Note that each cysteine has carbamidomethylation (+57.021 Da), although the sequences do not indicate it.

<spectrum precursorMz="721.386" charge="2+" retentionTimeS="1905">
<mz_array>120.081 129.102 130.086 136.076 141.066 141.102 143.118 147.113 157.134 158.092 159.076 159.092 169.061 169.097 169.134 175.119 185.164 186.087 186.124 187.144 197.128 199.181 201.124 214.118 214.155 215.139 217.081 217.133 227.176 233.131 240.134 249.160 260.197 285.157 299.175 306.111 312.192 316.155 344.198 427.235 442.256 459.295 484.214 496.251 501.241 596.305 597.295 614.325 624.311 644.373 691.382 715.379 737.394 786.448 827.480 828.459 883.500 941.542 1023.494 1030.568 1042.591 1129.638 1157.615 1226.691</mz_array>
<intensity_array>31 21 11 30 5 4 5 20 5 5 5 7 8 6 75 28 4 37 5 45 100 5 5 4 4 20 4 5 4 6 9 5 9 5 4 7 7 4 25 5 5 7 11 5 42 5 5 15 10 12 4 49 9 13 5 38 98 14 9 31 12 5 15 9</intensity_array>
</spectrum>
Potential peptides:
* ANVDTLITIPNDR [0.99]
Mods: none; Formula: C61H104N18O22; Theoretical neutral mass: 1440.7573 Da; Share of listed intensity explained: 28%; Bond coverage: 8 of 12; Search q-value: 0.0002; Observed mass: 1440.757 Da; Order not fixed by the main ion series: A1-N2, T5-L6, P10-D12
Fragment annotation: 715.379: y6 | 501.241: y4 | 828.459: b8 | 186.087: b2 | 175.119: y1 | 614.325: b6 | 1157.615: y10 | 941.542: b9 | 1042.591: y9 | 484.214: y4-NH3 | 169.061: b2-NH3 | 158.092: a2 | 596.305: b6-H2O | 285.157: b3 | 597.295: b6-NH3
Looks chimeric with: TLPVFPAAGQAQIK (2+), giving 147.113: y1 | 215.139: b2 | 260.197: y2 | 312.192: b3 | 459.295: y4 | 644.373: y6 | 786.448: y8 | 883.500: y9 | 1030.568: y10 | 1129.638: y11 | 1226.691: y12

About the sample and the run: The protein sample was treated with trypsin for digestion. The measurements used Q Exactive HF as the mass spectrometer and HCD for fragmentation.